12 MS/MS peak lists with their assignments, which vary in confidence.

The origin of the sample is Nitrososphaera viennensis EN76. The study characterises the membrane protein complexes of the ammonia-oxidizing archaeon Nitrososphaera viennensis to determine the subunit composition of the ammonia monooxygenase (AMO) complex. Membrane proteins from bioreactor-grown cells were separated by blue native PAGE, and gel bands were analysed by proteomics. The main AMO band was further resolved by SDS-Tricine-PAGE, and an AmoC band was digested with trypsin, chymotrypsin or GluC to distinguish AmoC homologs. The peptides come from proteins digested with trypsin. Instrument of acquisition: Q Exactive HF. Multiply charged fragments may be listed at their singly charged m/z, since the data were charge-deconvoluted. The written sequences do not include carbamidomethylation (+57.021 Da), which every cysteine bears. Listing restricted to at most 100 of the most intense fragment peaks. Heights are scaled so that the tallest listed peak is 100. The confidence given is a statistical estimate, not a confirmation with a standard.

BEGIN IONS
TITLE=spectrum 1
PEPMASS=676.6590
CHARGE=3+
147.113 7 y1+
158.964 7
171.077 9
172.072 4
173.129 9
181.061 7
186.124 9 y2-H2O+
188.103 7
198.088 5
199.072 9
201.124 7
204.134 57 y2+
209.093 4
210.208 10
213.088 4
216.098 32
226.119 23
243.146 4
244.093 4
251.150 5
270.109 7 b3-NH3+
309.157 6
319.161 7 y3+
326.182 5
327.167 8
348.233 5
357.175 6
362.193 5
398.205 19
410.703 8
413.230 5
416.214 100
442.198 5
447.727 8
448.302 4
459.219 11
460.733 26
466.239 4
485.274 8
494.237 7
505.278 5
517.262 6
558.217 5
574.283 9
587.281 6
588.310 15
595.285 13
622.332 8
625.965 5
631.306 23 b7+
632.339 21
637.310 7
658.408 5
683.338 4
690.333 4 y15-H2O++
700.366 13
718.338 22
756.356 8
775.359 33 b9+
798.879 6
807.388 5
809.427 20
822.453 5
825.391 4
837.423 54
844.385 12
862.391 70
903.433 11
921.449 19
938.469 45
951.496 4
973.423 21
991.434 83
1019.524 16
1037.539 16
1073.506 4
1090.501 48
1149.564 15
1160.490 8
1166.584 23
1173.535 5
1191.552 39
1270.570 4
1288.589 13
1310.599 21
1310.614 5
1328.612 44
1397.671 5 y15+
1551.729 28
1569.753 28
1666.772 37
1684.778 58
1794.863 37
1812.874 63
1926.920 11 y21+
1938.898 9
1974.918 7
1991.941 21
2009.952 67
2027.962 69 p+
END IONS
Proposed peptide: TANVSASGSQPSSPPGNAVDGK
Probability: 0.85
Next best: anything else (0.15)

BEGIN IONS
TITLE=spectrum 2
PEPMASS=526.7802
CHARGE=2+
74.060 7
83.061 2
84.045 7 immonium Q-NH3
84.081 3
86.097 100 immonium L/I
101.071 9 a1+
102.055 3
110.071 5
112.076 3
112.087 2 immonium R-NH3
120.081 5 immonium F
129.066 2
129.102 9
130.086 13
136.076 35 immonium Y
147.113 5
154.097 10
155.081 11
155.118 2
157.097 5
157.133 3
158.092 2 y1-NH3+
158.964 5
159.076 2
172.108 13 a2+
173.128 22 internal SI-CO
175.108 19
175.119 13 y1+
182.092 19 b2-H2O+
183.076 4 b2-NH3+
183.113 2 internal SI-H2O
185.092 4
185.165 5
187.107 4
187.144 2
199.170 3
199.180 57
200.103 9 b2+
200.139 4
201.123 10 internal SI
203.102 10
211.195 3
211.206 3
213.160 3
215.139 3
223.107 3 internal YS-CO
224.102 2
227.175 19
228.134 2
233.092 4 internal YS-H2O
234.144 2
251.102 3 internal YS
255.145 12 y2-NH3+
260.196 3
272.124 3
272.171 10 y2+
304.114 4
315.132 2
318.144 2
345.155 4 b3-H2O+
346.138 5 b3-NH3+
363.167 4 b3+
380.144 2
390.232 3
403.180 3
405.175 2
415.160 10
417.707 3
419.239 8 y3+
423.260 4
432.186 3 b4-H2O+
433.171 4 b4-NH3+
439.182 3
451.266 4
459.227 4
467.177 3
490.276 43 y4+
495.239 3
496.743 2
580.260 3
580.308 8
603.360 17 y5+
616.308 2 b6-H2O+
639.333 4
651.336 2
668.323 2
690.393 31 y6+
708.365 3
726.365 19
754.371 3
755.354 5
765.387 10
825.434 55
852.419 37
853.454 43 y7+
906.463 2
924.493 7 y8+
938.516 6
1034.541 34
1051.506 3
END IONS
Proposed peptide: QAYSIAFPR
Probability: 0.99

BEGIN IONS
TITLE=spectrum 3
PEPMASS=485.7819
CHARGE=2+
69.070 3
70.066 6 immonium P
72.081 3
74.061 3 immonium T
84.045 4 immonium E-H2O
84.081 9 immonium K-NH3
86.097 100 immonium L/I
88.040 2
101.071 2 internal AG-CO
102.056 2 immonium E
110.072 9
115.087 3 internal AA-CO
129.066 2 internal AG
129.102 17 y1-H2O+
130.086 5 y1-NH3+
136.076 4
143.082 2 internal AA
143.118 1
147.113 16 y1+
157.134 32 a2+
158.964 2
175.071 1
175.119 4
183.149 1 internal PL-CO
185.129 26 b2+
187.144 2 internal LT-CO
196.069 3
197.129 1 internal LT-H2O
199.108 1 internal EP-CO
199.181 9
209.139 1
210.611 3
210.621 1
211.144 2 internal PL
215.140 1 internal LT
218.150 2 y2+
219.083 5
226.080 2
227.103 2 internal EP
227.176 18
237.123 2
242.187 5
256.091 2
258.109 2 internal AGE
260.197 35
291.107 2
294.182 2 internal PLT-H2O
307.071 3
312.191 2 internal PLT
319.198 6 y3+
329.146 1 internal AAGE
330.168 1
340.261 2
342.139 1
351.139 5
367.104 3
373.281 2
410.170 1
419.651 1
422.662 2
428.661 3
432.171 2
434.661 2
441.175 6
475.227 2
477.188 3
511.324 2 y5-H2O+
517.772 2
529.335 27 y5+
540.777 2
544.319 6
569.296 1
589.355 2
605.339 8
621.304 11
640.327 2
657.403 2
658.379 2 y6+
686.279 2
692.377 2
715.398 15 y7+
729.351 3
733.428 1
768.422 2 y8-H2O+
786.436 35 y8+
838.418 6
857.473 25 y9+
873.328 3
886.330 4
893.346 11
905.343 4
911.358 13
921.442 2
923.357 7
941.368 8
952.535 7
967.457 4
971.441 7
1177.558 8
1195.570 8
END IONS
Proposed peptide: IAAGEPLTAK
Probability: 0.99

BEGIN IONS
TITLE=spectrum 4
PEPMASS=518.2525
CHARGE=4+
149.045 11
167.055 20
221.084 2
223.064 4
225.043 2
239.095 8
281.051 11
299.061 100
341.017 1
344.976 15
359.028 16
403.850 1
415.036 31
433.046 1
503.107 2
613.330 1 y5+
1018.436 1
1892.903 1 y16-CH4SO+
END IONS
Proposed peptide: IDKM[Oxidation]KEEFSSM[Oxidation]VSHELK
Probability: 0.60
Next best: anything else (0.40)

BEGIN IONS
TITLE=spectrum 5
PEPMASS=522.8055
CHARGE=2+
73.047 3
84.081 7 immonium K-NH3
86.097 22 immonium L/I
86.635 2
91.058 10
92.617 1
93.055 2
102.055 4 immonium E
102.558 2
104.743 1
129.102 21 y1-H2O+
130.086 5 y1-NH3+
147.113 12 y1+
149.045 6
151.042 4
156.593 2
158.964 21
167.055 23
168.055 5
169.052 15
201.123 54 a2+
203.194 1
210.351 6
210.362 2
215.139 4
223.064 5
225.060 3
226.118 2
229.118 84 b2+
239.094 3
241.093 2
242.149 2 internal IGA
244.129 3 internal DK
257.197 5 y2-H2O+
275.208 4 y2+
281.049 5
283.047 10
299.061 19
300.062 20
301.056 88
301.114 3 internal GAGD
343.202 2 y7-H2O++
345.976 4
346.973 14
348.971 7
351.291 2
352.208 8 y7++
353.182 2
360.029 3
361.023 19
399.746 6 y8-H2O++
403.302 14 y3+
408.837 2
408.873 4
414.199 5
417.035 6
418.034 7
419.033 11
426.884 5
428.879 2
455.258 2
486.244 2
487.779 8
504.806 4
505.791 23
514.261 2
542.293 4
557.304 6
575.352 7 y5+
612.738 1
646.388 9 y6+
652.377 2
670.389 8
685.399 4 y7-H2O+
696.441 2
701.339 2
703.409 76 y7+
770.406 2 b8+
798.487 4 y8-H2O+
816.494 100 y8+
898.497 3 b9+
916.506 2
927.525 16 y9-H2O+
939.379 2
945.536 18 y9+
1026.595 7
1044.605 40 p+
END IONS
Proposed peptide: VEIGAGDKKK
Probability: 0.99

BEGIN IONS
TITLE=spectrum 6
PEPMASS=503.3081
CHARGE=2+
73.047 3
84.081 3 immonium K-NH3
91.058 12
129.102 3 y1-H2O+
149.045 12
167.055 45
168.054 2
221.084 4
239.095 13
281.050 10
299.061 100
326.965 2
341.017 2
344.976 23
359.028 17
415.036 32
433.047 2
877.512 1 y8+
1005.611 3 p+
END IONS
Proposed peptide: KAGYKPITK
Probability: 0.60
Next best: anything else (0.40)

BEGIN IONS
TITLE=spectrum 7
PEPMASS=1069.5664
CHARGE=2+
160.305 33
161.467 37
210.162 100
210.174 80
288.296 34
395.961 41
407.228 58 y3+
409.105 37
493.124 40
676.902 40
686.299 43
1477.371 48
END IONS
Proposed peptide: QTNQPLLHNVEGTLSVPYK
Probability: 0.60
Next best: anything else (0.40)

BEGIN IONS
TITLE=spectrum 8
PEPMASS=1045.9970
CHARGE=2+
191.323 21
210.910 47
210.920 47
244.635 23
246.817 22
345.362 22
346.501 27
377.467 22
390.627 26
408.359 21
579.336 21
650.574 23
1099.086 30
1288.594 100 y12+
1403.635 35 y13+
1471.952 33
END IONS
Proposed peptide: FGADALLDPESAGNLTEDQK
Probability: 0.60
Next best: anything else (0.40)

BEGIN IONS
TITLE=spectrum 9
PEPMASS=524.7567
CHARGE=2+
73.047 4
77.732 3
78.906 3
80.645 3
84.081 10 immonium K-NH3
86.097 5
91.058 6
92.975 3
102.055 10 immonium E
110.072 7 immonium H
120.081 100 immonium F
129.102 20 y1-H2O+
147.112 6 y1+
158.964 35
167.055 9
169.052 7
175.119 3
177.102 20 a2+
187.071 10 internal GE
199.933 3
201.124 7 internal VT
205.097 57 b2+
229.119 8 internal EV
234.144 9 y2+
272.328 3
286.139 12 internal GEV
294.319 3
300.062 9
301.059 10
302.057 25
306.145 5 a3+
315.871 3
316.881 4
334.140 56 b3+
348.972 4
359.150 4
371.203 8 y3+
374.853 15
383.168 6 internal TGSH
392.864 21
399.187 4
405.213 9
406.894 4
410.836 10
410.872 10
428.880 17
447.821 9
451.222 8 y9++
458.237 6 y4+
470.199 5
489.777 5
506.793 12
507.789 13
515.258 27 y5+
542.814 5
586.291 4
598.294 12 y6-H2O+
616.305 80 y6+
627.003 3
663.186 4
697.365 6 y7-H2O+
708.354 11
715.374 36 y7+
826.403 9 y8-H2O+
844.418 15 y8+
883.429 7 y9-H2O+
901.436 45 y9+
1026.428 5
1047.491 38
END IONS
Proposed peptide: FGEVTGSHSK
Probability: 0.99

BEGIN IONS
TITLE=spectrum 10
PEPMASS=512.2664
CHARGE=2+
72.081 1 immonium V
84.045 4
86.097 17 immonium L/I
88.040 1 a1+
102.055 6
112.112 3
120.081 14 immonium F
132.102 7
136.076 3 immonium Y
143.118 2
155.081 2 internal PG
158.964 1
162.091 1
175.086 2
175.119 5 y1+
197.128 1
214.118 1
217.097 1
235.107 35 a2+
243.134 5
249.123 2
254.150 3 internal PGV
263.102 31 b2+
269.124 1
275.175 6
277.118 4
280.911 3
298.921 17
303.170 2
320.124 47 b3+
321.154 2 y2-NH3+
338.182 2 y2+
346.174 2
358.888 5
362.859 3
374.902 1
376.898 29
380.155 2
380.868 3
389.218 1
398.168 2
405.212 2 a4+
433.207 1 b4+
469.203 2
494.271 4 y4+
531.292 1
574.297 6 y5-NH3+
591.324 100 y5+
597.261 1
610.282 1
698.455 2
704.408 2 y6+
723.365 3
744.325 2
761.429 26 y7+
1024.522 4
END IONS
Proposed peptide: DFGLPGVYR
Probability: 0.99

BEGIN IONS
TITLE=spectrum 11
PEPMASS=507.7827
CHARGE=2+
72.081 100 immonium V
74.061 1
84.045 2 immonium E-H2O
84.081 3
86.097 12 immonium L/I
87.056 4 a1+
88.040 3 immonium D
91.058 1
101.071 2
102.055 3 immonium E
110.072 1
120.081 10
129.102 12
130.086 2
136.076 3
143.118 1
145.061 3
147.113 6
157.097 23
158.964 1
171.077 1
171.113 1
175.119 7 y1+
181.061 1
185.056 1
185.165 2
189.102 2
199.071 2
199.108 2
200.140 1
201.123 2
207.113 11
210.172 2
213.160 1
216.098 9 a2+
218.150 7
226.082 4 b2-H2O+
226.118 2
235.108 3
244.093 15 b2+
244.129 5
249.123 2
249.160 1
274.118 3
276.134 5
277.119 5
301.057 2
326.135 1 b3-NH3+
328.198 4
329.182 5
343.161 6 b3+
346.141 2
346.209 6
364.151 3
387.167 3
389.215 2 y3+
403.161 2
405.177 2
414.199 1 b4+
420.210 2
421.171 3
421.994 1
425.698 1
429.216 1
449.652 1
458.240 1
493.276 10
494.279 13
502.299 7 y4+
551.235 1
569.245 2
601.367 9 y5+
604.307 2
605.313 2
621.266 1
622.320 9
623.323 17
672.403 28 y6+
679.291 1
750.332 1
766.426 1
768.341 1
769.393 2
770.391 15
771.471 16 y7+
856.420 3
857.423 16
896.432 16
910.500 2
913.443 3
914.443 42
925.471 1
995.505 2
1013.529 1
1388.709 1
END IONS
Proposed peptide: NEVAVLVDR
Probability: 0.99

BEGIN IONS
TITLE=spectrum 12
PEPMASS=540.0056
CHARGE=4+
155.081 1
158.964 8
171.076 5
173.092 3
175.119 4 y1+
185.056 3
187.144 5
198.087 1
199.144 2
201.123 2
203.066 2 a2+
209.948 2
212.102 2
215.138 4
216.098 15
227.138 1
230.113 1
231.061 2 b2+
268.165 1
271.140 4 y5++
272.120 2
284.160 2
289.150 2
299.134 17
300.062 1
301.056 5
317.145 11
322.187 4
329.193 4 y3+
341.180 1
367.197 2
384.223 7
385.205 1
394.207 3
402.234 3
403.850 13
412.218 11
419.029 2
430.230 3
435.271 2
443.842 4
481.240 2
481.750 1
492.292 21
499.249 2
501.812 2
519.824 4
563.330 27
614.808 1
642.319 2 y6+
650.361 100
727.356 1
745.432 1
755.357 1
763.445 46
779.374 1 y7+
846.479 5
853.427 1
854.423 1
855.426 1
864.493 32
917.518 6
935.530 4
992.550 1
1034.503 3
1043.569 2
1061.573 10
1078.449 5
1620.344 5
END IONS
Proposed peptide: DDTNFLSHTLAYHTPDGPR
Probability: 0.90